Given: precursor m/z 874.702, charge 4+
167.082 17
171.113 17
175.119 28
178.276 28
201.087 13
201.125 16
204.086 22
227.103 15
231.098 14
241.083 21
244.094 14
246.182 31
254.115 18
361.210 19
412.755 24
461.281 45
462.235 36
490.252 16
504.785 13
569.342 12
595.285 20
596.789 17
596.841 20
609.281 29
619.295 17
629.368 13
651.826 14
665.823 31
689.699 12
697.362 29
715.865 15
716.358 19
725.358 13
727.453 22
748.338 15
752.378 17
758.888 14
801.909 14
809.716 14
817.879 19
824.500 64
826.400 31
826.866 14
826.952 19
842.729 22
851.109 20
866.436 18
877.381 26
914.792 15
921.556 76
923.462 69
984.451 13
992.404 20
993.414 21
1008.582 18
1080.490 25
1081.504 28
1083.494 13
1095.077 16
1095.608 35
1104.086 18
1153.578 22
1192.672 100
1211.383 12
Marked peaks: nothing assigned
Plausible peptides: unassigned

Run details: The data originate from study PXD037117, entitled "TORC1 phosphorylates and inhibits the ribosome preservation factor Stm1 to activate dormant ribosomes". Species in the dataset: Saccharomyces cerevisiae and Homo sapiens. These spectra were measured on Orbitrap Fusion Lumos.